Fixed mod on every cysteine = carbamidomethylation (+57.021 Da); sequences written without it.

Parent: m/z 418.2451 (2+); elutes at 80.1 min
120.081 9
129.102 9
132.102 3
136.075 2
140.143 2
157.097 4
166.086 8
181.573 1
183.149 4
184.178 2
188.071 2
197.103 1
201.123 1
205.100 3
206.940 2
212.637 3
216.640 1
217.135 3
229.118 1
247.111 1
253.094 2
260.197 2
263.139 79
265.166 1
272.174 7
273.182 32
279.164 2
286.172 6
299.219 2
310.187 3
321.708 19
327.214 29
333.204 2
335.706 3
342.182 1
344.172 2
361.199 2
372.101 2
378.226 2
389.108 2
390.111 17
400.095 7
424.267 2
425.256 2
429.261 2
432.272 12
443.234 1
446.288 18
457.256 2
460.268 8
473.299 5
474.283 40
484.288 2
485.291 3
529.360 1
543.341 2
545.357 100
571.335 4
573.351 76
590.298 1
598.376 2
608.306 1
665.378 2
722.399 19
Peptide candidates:
1) IGRFVPF - 0.99
Modifications: none; Chemical formula: C42H62N10O8; Mass error: +0.5 ppm; Cleavages seen: 6 of 6; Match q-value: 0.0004; Protein match: Sideroflexin-1 (SFXN1, Q9H9B4); Order taken from the database: none
What each peak is:
y1: 166.086
y2: 263.139
y5: 665.378
y6: 722.399
b3: 327.214
b4: 474.283
b5: 573.351
b6^2: 335.706
b3-17: 310.187
b4-17: 457.256
a3: 299.219
a4: 446.288
a5: 545.357
internal-GRF: 361.199
internal-GRFV: 460.268
immonium F: 120.081

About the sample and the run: Sampled organism(s): Homo sapiens. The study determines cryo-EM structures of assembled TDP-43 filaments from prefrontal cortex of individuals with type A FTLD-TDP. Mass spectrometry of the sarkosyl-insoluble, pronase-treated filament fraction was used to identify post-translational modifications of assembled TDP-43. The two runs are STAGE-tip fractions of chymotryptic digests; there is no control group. For digestion, chymotrypsin was used. Run on Orbitrap Eclipse, fragmented with HCD.